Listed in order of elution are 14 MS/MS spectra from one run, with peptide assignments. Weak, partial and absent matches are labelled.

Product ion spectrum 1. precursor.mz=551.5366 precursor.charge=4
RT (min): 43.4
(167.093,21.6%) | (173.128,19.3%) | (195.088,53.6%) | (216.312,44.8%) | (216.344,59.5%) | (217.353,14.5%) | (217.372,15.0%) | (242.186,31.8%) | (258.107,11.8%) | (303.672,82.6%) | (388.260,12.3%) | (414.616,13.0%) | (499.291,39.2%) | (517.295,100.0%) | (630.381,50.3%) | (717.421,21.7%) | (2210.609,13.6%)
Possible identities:
1. IKVTTDQNHFSGGTSIEQLK, 90%
Mass error: -4.9 ppm
Annotation:
  242.186 b2+
  258.107 EQ internal
  388.260 y3+
  499.291 y4-H2O+
  517.295 y4+
  630.381 y5+
  717.421 y6+

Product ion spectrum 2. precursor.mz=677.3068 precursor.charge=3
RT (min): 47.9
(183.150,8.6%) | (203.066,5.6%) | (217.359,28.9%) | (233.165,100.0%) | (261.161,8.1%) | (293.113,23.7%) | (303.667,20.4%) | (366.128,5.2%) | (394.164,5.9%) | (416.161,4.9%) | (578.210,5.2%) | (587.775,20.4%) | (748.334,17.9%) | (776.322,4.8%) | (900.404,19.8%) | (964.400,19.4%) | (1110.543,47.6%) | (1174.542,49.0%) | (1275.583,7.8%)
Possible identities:
1. FISDYETPISEHM[+15.9949]TSEK, 90%
Mass error: -0.0 ppm
Annotation:
  203.066 SD internal
  233.165 a2+
  261.161 b2+
  293.113 YE internal
  366.128 SDY internal
  394.164 YET internal
  587.775 y10++
  748.334 y6+
  900.404 y8-CH4SO+
  964.400 y8+
  1110.543 y10-CH4SO+
  1174.542 y10+
  1275.583 y11+

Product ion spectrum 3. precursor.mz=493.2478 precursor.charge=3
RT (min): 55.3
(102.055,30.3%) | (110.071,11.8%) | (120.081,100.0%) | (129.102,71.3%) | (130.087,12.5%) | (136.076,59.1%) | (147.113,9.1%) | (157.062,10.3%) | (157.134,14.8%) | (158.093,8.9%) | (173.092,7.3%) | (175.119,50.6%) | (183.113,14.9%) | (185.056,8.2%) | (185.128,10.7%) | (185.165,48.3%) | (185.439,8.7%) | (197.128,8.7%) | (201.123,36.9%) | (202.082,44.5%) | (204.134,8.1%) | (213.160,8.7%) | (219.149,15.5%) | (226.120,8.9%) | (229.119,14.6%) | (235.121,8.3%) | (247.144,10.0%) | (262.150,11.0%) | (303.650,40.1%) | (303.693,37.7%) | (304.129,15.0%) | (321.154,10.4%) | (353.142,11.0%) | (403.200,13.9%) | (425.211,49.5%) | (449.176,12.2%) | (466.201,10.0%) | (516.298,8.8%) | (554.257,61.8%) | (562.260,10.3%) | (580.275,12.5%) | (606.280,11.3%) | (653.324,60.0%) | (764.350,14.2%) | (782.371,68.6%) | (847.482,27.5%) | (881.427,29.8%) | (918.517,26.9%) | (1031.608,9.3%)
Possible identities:
1. SGNGPALVEVESYR, 90%
Mass error: +0.5 ppm
Annotation:
  102.055 imm E
  136.076 imm Y
  158.093 y1-NH3+
  175.119 y1+
  226.120 GPA internal
  321.154 y2-NH3+
  425.211 y3+
  466.201 b6-H2O+
  554.257 y4+
  580.275 b7-NH3+
  653.324 y5+
  764.350 y6-H2O+
  782.371 y6+
  881.427 y7+

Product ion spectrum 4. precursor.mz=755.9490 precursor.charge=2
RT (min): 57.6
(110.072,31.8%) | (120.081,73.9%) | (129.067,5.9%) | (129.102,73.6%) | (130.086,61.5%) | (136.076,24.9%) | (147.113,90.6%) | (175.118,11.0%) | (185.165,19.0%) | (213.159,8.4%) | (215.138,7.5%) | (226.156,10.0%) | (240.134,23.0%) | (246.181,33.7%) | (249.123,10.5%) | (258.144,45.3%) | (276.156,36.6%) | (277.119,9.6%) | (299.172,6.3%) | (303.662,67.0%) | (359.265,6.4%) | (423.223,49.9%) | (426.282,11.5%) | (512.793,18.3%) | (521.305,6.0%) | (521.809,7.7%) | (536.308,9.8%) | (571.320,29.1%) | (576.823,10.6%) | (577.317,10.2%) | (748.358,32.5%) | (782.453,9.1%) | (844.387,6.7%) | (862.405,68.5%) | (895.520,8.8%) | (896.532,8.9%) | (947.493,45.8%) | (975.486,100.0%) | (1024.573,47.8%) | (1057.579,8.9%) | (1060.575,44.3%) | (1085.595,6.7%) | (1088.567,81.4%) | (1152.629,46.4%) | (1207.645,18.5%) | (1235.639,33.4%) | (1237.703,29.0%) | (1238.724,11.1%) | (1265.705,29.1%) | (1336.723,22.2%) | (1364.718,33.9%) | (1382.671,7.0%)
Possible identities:
1. VLGRPATSLEQLVK, 99%
Mass error: -2.9 ppm
Annotation:
  129.102 y1-H2O+
  130.086 y1-NH3+
  147.113 y1+
  185.165 a2+
  213.159 b2+
  246.181 y2+
  359.265 y3+
  426.282 b4+
  512.793 b10++
  576.823 b11++
  782.453 b8+
  895.520 b9+
  1024.573 b10+
  1152.629 b11+
  1265.705 b12+

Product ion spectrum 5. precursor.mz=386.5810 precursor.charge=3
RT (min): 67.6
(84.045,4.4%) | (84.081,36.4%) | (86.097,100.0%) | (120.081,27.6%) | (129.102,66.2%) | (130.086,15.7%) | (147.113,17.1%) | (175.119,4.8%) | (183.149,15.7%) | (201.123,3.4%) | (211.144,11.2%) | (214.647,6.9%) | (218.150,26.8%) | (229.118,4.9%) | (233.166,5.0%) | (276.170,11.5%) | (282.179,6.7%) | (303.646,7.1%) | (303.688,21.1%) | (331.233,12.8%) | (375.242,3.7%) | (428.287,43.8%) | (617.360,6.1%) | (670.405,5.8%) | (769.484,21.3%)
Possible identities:
1. LFKVELPLAK, 99%
Mass error: -0.7 ppm
Annotation:
  84.045 imm E-H2O
  84.081 imm K-NH3
  86.097 imm L/I
  120.081 imm F
  129.102 y1-H2O+
  130.086 y1-NH3+
  147.113 y1+
  183.149 LP-CO internal
  201.123 y2-NH3+
  211.144 LP internal
  214.647 y4++
  218.150 y2+
  229.118 VE internal
  233.166 a2+
  276.170 FK internal
  282.179 PLA internal
  331.233 y3+
  375.242 FKV internal
  428.287 y4+
  617.360 b5+
  670.405 y6+
  769.484 y7+

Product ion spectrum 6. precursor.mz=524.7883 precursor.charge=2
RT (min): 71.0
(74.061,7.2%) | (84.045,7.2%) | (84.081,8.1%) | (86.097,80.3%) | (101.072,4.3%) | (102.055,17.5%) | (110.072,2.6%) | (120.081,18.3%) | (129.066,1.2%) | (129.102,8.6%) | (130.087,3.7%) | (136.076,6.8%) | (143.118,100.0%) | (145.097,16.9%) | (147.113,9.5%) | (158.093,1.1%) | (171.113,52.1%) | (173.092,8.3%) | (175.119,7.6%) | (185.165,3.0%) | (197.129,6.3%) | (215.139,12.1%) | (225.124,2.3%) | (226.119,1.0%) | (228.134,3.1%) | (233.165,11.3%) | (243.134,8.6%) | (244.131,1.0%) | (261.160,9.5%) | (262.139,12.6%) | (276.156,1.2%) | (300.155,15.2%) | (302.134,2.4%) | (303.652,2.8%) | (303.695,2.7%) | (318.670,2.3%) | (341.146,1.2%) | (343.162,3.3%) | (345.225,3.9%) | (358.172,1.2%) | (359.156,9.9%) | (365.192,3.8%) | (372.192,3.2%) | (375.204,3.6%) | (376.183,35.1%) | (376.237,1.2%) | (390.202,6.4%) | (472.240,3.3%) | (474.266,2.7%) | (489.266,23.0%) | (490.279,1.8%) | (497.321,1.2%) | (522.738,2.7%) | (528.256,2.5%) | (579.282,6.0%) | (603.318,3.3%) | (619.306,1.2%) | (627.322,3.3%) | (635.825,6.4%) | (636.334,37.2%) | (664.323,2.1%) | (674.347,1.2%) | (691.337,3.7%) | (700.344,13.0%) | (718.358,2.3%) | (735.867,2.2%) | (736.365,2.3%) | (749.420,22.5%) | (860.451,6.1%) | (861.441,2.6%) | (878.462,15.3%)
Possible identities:
1. GLELFINDK, 99%
Mass error: +1.9 ppm
Annotation:
  84.045 imm E-H2O
  84.081 imm K-NH3
  86.097 imm L/I
  102.055 imm E
  120.081 imm F
  129.102 y1-H2O+
  130.087 y1-NH3+
  143.118 a2+
  147.113 y1+
  171.113 b2+
  215.139 LE-CO internal
  225.124 LE-H2O internal
  228.134 IN internal
  233.165 LF-CO internal
  243.134 LE internal
  244.131 y2-H2O+
  261.160 LF internal
  262.139 y2+
  300.155 b3+
  318.670 y5++
  343.162 IND internal
  358.172 y3-H2O+
  359.156 y3-NH3+
  372.192 ELF-H2O internal
  375.204 FIN internal
  376.183 y3+
  390.202 ELF internal
  472.240 y4-NH3+
  489.266 y4+
  619.306 y5-NH3+
  636.334 y5+
  749.420 y6+
  860.451 y7-H2O+
  861.441 y7-NH3+
  878.462 y7+

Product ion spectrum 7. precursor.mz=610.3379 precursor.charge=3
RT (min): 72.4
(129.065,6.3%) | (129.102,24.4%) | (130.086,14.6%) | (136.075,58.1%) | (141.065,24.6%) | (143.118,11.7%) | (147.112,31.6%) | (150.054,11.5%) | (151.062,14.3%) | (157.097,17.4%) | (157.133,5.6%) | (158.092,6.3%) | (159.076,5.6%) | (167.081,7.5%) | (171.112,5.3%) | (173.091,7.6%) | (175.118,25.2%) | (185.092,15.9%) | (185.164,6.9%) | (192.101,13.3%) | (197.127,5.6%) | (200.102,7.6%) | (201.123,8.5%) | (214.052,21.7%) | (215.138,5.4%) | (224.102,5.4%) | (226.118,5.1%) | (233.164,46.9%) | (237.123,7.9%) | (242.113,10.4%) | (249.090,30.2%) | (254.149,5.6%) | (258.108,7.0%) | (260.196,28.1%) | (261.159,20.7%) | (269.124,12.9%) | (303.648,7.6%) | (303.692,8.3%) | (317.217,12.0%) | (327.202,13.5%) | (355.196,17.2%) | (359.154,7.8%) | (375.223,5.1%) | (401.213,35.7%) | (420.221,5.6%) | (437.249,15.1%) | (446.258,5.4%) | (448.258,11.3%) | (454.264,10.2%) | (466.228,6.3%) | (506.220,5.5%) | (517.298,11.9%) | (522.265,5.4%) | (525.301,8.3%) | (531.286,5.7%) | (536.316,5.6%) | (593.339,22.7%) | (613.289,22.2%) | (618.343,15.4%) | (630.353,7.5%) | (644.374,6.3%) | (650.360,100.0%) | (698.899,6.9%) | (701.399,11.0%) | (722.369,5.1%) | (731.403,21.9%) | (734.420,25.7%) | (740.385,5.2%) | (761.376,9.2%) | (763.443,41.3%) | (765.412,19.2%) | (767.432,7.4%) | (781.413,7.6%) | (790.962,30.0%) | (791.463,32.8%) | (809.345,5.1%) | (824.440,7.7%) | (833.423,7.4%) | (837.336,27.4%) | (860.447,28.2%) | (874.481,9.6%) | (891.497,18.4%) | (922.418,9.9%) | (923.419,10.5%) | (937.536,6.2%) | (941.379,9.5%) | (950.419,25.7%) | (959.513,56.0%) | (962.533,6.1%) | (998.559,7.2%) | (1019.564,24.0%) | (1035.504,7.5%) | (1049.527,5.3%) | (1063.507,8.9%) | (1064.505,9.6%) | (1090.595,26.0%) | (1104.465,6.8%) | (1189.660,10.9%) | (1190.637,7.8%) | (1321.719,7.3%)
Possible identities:
1. TM[+15.9949]IAIREPSLGPVMGIK, 90%
Mass error: -1.7 ppm
Annotation:
  129.102 y1-H2O+
  130.086 y1-NH3+
  147.112 y1+
  185.092 b2-CH4SO+
  249.090 b2+
  260.196 y2+
  317.217 y3+
  448.258 y4+
  644.374 y6+
  698.899 y13++
  701.399 y7+
  734.420 y14++
  790.962 y15++
  791.463 y15++ M+1
  998.559 y10+

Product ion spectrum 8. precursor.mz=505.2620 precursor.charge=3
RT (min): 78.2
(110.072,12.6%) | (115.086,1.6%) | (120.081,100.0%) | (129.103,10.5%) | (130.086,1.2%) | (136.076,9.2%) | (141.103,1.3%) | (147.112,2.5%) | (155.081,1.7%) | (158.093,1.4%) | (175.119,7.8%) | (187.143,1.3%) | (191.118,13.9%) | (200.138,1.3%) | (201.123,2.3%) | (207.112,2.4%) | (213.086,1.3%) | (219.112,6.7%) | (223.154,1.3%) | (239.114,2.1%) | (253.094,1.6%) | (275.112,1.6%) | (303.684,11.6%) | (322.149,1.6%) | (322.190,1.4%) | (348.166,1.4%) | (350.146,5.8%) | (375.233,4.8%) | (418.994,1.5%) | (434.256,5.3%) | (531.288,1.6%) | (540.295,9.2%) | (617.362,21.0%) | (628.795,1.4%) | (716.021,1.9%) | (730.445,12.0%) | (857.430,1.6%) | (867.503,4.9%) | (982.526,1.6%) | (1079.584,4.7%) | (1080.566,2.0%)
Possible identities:
1. FATDPDHIIESLR, 99%
Mass error: +4.6 ppm
Annotation:
  110.072 imm H
  120.081 imm F
  158.093 y1-NH3+
  175.119 y1+
  191.118 a2+
  201.123 SL internal
  213.086 DP internal
  219.112 b2+
  253.094 DH internal
  350.146 PDH internal
  375.233 y3+
  434.256 y7++
  531.288 y9-H2O++
  540.295 y9++
  617.362 y5+
  730.445 y6+
  867.503 y7+
  982.526 y8+
  1079.584 y9+

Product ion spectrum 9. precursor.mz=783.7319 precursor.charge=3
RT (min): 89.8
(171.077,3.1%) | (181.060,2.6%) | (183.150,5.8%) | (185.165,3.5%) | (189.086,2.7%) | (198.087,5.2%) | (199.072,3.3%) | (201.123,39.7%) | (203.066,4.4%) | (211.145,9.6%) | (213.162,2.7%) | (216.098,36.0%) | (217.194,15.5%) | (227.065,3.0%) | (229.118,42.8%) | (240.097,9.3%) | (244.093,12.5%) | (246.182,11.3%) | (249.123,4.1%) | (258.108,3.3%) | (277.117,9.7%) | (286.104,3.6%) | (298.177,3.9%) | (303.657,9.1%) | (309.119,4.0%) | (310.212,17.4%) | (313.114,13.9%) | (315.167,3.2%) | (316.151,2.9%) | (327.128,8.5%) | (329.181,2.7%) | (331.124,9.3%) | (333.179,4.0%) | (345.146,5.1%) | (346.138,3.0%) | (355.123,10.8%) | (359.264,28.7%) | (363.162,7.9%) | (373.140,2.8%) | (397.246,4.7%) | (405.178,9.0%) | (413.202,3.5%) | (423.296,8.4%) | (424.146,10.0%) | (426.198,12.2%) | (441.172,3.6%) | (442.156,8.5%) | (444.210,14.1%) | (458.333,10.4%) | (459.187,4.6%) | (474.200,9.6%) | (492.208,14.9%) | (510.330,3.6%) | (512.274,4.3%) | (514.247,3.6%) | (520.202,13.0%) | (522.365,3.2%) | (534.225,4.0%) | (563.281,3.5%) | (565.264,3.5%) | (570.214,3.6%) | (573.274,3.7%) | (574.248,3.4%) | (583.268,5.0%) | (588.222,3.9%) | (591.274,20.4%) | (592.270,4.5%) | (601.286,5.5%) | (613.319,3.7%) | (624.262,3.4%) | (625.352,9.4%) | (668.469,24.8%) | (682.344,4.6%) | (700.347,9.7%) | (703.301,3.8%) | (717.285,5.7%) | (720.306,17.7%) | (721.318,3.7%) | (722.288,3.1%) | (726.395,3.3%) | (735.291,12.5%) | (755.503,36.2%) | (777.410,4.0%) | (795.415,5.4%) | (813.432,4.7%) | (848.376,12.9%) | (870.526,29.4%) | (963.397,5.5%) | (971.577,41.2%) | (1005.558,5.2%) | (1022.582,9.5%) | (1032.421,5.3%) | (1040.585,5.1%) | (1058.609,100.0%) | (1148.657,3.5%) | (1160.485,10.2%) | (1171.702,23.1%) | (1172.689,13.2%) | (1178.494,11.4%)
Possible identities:
1. VESQFEQDSQISTDSPLVLVK, 99%
Mass error: -0.4 ppm
Annotation:
  171.077 ST-H2O internal
  183.150 PL-CO internal
  185.165 LV-CO internal
  189.086 ST internal
  198.087 SQ-H2O internal
  201.123 a2+
  203.066 DS internal
  211.145 PL internal
  213.162 LV internal
  216.098 SQ internal
  229.118 b2+
  240.097 EQ-H2O internal
  244.093 QD internal
  246.182 y2+
  249.123 FE-CO internal
  258.108 EQ internal
  277.117 FE internal
  298.177 SPL internal
  310.212 PLV internal
  313.114 QDS-H2O internal
  316.151 b3+
  329.181 SQI internal
  331.124 QDS internal
  359.264 y3+
  397.246 SPLV internal
  405.178 QFE internal
  413.202 DSPL internal
  423.296 PLVL internal
  426.198 b4-H2O+
  444.210 b4+
  458.333 y4+
  492.208 ESQF internal
  520.202 FEQD internal
  522.365 PLVLV internal
  563.281 a5+
  573.274 b5-H2O+
  574.248 b5-NH3+
  591.274 b5+
  668.469 y6+
  703.301 b6-NH3+
  755.503 y7+
  848.376 b7+
  870.526 y8+
  963.397 b8+
  971.577 y9+
  1032.421 b9-H2O+
  1040.585 y10-H2O+
  1058.609 y10+
  1160.485 b10-H2O+
  1171.702 y11+
  1178.494 b10+

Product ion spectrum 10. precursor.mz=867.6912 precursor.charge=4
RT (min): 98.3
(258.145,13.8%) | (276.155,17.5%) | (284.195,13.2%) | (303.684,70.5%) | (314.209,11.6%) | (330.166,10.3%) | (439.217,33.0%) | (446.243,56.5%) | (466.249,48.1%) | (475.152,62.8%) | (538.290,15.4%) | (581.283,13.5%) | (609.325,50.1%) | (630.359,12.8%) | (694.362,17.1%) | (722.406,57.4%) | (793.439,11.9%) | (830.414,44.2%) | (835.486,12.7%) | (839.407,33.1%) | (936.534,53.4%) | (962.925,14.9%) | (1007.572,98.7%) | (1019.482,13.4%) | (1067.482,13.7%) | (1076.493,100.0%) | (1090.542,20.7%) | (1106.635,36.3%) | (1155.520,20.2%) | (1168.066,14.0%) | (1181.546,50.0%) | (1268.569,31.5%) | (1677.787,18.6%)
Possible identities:
1. EVTLSEHEQKPHYVPM[+15.9949]DDPLVATLLAVYEK, 90%
Mass error: +0.8 ppm
Annotation:
  258.145 y2-H2O+
  276.155 y2+
  284.195 LVA internal
  314.209 VTL internal
  330.166 b3+
  439.217 y3+
  538.290 y4+
  609.325 y5+
  722.406 y6+
  830.414 b14-H2O++
  835.486 y7+
  839.407 b14++
  936.534 y8+
  1007.572 y9+
  1067.482 b18-H2O++
  1076.493 b18++
  1106.635 y10+
  1181.546 b20++

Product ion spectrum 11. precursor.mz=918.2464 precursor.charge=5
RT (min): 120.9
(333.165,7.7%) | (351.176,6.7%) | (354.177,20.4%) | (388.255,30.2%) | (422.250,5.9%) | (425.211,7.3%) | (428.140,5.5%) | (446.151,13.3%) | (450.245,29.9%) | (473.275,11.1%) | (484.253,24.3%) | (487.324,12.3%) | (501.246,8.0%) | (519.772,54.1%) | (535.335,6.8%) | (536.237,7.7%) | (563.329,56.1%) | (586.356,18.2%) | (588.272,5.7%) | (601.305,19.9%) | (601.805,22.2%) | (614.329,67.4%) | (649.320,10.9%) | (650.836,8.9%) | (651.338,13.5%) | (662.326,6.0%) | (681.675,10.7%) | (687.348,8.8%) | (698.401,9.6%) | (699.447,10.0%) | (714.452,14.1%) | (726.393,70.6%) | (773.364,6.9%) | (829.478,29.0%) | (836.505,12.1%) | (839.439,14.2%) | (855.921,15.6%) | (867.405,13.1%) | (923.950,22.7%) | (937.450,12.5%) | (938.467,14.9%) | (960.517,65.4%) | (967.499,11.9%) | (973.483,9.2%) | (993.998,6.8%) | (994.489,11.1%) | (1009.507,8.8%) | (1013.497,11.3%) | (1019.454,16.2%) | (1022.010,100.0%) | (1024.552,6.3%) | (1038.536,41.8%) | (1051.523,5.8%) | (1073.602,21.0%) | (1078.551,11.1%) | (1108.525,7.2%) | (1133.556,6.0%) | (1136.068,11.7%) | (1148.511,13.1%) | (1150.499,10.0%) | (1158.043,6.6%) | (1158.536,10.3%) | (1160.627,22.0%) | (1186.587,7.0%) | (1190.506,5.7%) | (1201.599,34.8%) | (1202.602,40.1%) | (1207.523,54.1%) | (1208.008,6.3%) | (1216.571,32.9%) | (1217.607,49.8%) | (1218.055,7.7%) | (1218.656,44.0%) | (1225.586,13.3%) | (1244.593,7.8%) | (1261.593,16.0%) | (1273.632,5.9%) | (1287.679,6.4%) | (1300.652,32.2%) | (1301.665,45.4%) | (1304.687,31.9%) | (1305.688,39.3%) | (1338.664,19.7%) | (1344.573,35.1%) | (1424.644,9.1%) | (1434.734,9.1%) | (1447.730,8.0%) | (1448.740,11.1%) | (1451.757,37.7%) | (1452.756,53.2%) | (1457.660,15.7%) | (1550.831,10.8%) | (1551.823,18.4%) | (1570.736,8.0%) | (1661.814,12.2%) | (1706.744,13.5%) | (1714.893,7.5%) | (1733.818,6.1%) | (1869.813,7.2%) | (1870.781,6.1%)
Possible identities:
1. HVNVIYPDASEIKEDYINDTDIPVLYLLHGMGGNENSWQK, 99%
Mass error: -2.3 ppm
Annotation:
  333.165 b3-H2O+
  351.176 b3+
  422.250 a4+
  446.151 NDTD internal
  450.245 b4+
  473.275 VIYP internal
  535.335 a5+
  536.237 KEDY internal
  563.329 b5+
  586.356 PVLYL internal
  649.320 y17+++
  662.326 y5+
  681.675 y18+++
  698.401 a6+
  699.447 PVLYLL internal
  726.393 b6+
  773.364 y6-H2O+
  855.921 b15++
  867.405 y15++
  923.950 y16++
  937.450 b16++
  938.467 b8+
  973.483 y17++
  993.998 b17++
  1009.507 b9+
  1013.497 y18-NH3++
  1019.454 y9+
  1022.010 y18++
  1078.551 y19++
  1108.525 b19++
  1136.068 y20++
  1150.499 y10+
  1186.587 y21++
  1207.523 y11+
  1216.571 b21++
  1225.586 b11+
  1338.664 b12+
  1344.573 y12+
  1448.740 b13-H2O+
  1457.660 y13+
  1570.736 y14+
  1733.818 y15+
Looks chimeric with: HISYLPQQAYVFSGSIMDNLVLGAK (3+), giving y4+ 388.255, y5+ 487.324, b4+ 501.246, b5+ 614.329, y7+ 714.452, y8+ 829.478, b7+ 839.439, y9+ 960.517, b8+ 967.499, b9+ 1038.536, y10+ 1073.602, y11+ 1160.627, b10+ 1201.599, y13+ 1304.687, b12+ 1447.730, y14+ 1451.757, y15+ 1550.831

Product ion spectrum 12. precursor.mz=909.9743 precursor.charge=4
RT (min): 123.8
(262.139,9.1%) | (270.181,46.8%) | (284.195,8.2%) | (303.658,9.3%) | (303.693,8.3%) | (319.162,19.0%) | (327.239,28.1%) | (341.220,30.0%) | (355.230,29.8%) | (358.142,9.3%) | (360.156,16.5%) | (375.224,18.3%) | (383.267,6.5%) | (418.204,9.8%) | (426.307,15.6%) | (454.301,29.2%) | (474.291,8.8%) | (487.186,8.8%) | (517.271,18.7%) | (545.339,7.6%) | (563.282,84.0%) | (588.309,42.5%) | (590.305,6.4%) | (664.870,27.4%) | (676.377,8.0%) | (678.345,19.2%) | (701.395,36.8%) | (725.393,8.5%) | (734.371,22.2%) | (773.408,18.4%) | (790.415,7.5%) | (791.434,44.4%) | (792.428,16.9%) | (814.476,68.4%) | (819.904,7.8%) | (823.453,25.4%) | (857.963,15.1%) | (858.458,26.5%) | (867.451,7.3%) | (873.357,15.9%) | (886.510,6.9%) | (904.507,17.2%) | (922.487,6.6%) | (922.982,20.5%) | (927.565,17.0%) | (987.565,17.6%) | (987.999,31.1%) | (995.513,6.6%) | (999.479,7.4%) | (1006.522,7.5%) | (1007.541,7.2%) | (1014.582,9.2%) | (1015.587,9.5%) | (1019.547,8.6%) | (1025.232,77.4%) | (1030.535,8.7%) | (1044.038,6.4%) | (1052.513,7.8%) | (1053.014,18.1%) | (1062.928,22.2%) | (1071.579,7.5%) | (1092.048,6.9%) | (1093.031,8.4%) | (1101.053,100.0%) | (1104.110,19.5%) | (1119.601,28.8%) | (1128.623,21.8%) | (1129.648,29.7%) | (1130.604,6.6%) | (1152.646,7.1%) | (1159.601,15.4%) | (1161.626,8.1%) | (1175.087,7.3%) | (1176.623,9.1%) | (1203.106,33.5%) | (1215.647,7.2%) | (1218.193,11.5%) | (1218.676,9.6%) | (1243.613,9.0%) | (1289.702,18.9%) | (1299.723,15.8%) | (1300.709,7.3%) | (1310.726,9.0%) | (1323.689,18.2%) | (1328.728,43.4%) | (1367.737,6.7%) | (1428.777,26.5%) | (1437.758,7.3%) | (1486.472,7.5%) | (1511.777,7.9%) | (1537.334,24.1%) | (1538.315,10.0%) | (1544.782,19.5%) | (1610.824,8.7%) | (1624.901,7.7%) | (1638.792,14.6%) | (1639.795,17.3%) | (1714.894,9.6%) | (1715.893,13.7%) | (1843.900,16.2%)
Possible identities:
1. IDKYSAILGSAIGFPEMEGLTDTRPLANLPFDGK, 99%
Mass error: +3.7 ppm
Annotation:
  284.195 ILG internal
  319.162 y3+
  358.142 PEM internal
  360.156 PFD internal
  487.186 PEME internal
  563.282 y5+
  664.870 y12++
  676.377 y6+
  678.345 b6+
  734.371 y20+++
  773.408 b7-H2O+
  790.415 y7+
  791.434 b7+
  857.963 y16++
  858.458 y16++ M+1
  886.510 b8-H2O+
  904.507 b8+
  922.487 y17++
  987.999 y18++
  1052.513 y19++
  1053.014 y19++ M+1
  1071.579 y10+
  1092.048 y20-H2O++
  1101.053 y20++
  1119.601 b11+
  1203.106 y22++
  1215.647 b12-NH3+
  1289.702 b13+
  1310.726 y12-H2O+
  1328.728 y12+
  1544.782 y14+
  1714.894 y16+
  1715.893 y16+ M+1
Looks chimeric with: SGDDNNGDNDNFYGINSILLAVNER (3+), giving y3+ 418.204, y4+ 517.271, y5+ 588.309, y6+ 701.395, y7+ 814.476, y8+ 927.565

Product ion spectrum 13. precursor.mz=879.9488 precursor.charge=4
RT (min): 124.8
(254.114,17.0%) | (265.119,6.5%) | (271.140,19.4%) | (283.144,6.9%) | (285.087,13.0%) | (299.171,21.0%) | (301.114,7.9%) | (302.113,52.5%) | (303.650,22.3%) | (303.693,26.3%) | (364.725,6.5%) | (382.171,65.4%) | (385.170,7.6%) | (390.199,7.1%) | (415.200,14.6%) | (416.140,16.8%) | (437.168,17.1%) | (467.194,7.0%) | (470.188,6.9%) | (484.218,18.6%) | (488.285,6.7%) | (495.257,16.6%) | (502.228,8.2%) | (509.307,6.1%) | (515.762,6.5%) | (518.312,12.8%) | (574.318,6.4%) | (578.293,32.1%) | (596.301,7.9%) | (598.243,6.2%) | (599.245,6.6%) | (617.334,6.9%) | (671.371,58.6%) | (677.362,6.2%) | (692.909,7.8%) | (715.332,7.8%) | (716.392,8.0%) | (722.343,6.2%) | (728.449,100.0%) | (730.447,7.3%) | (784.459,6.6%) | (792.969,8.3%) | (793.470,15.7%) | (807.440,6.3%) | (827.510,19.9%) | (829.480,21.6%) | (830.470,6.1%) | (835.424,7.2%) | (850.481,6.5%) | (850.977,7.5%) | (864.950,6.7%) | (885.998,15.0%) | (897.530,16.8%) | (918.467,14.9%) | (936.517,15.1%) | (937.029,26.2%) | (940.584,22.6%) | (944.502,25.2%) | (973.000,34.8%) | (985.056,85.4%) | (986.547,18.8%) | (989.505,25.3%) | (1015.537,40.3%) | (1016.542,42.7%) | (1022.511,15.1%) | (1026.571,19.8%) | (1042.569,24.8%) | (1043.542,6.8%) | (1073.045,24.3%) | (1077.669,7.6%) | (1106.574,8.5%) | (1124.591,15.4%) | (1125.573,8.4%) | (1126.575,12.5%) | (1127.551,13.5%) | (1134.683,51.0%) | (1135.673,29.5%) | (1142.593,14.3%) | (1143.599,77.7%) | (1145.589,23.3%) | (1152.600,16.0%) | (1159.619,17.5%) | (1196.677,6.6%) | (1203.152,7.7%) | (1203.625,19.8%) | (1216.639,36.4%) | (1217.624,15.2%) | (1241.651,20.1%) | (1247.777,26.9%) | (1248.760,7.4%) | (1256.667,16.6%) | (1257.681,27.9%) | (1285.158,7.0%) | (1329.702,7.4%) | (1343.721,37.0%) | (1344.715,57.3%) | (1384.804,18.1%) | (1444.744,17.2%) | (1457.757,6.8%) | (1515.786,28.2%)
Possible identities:
1. SLDDGQVSFYTGYDPTADSLHLGHLVPILVMR, 90%
Mass error: +7.6 ppm
Annotation:
  301.114 DGQ internal
  364.725 y6++
  385.170 DPTA internal
  416.140 DDGQ internal
  470.188 b5-H2O+
  518.312 y4+
  598.243 b6-H2O+
  692.909 y12++
  715.332 b7+
  728.449 y6+
  784.459 y14-NH3++
  792.969 y14++
  793.470 y14++ M+1
  827.510 y7+
  850.481 y15++
  850.977 y15++ M+1
  885.998 y16++
  936.517 y17++
  940.584 y8+
  985.056 y18++
  1042.569 y19++
  1077.669 y9+
  1134.683 y10+
  1143.599 y21-H2O++
  1152.600 y21++
  1203.152 y22++
  1247.777 y11+
  1384.804 y12+

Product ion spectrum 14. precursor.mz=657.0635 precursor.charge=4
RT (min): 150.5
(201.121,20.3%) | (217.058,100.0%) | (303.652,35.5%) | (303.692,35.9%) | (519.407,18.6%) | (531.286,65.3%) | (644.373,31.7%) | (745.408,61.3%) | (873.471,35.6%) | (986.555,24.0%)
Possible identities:
1. TDAFMVDINDDSSDIIQTILNER, 60%
Annotation:
  531.286 y4+
  644.373 y5+
  745.408 y6+
  873.471 y7+
  986.555 y8+

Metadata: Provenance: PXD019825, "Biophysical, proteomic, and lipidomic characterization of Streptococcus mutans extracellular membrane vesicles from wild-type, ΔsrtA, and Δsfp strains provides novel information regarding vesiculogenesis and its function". The material is from Streptococcus mutans serotype C. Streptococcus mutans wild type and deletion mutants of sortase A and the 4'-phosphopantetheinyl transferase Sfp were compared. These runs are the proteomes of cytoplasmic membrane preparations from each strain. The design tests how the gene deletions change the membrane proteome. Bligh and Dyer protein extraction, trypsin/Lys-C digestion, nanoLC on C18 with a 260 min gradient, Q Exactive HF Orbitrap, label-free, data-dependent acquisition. Sample details: material: cytoplasmic membrane; medium: Terleckyj defined medium; genotype: wild type. Proteins were subjected to digestion with trypsin. Measured on Q Exactive HF.